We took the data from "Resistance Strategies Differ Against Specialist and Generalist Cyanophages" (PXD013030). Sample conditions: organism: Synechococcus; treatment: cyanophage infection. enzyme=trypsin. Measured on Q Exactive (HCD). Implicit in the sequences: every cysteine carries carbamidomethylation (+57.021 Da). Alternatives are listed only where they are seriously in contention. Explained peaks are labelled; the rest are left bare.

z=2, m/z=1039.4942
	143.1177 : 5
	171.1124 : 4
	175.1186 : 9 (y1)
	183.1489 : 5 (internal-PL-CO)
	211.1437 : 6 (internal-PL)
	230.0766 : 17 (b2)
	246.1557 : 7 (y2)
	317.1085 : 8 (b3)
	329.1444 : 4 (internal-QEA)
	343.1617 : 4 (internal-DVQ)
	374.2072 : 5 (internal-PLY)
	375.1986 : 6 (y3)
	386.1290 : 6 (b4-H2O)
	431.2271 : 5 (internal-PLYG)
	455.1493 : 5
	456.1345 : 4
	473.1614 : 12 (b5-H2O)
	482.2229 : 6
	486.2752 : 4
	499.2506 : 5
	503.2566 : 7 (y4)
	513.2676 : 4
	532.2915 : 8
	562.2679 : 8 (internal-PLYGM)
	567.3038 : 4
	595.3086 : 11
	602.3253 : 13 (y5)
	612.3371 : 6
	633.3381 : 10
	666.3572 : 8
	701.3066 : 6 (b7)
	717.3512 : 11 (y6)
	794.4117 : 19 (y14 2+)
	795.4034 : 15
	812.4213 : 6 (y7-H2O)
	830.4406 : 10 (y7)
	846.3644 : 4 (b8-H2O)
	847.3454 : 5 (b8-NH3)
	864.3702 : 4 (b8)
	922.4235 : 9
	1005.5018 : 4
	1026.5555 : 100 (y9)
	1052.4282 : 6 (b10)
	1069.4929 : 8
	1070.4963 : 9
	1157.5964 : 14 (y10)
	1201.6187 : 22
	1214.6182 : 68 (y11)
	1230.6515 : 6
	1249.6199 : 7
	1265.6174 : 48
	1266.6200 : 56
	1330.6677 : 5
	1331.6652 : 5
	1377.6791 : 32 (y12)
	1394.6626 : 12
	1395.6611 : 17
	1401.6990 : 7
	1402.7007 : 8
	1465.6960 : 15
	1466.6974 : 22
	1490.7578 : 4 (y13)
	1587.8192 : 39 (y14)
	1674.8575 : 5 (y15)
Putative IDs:
- NDSSSPLYGMPVLDVQEAR - 0.99
Molecular formula: C88H140N24O32S; Precursor error: -2.3 ppm; Matched intensity: 56%; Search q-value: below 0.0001; Neutral mass: 2076.974 Da